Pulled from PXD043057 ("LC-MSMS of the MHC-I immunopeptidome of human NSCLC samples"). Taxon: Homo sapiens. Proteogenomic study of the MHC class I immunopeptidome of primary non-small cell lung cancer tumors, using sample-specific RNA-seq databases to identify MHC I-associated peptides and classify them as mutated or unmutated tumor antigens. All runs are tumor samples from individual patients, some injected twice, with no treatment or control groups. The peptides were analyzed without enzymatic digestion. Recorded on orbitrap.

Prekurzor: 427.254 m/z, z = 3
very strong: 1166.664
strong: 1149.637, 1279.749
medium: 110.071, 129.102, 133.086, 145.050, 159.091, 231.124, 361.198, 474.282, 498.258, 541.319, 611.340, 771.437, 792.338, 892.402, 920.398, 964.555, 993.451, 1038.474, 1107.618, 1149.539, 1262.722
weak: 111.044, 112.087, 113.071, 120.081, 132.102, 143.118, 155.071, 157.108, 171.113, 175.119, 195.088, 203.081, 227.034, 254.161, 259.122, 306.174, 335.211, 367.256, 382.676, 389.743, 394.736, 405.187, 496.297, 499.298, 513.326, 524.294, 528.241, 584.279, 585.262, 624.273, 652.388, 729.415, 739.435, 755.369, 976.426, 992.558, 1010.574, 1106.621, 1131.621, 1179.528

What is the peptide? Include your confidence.
RRVEKHWRL (0.99)

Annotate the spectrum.
110.071: immonium H
112.087: immonium R-NH3
132.102: y(1)
157.108: b(2)++
159.091: immonium W
306.174: y(4)++
335.211: b(5)++
394.736: b(6)-H2O++
474.282: y(3)
513.326: a(4)
524.294: b(4)-NH3
541.319: b(4)
611.340: y(4)
652.388: b(5)-NH3
739.435: y(5)
964.555: a(7)
992.558: b(7)
1106.621: y(8)-NH3
1131.621: b(8)-NH3
1279.749: parent